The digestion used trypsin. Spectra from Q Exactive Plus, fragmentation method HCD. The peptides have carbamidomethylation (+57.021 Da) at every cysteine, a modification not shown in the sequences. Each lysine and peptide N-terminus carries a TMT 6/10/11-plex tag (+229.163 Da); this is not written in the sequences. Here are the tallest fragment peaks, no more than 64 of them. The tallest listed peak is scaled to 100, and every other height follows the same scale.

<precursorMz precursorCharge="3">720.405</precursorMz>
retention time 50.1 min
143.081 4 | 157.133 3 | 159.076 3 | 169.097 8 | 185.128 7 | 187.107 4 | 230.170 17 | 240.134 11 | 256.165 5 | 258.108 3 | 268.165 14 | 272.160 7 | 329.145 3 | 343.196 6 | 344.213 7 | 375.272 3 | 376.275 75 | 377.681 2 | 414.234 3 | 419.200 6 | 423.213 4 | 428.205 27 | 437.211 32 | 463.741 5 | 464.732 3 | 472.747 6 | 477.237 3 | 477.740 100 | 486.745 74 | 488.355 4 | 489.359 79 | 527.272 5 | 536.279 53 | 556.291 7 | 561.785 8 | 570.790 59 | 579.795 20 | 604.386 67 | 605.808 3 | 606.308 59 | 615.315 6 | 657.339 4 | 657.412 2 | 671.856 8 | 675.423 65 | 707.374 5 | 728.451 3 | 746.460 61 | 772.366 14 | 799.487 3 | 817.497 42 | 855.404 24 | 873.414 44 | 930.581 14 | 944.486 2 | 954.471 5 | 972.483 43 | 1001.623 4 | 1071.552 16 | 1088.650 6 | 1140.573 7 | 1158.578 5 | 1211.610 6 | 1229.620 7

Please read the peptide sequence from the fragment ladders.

The precursor at m/z 720.405 with charge 3+ has a neutral mass of 2158.193 Da.

y series (read from the C-terminus; start 19.018, water plus a proton):
y1 376.275: +357.257 = K(+229.16)
y2 489.359: +113.084 = L/I
y3 604.386: +115.027 = D
y4 675.423: +71.037 = A
y5 746.460: +71.037 = A
y6 817.497: +71.037 = A
y7 930.581: +113.084 = L/I
y8 1001.623: +71.042 = A
y9 1088.650: +87.027 = S
What remains between the final y ion and the whole peptide (MH+)? 1070.55 = an open gap

The b ions, taken from the N-terminus, build up from a proton (1.007):
b1 344.213: +343.206 = N with the terminal +229.16
b3 556.291: +212.078 = perhaps D + P (order unknown)
b4 657.339: +101.048 = T
b5 772.366: +115.027 = D
b6 873.414: +101.048 = T
b7 972.483: +99.069 = V
b8 1071.552: +99.069 = V
b9 1158.578: +87.026 = S
b10 1229.620: +71.042 = A

So far the sequence reads N[212.078]TDTVVSALAAADLK, with masses in place of the unread parts. L = Leu or Ile.

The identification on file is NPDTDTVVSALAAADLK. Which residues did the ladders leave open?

Gap 212.078 -> PD (212.080)
Peptide mass: 2158.189 Da (calculated).

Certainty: secure
Fragment assignments:
mz,ion
143.081,internal AA
157.133,internal AL-28
159.076,internal SA
169.097,internal VS-18
185.128,internal AL
187.107,internal VS
230.170,cleaved tag
256.165,internal ALA
258.108,internal AAD
272.160,internal SAL
329.145,internal AAAD
343.196,internal SALA
344.213,b1
376.275,y1
489.359,y2
556.291,b3
604.386,y3
657.339,b4
657.412,y4-18
675.423,y4
728.451,y5-18
746.460,y5
772.366,b5
799.487,y6-18
817.497,y6
855.404,b6-18
873.414,b6
930.581,y7
944.486,a7
954.471,b7-18
972.483,b7
1001.623,y8
1071.552,b8
1088.650,y9
1140.573,b9-18
1158.578,b9
1211.610,b10-18
1229.620,b10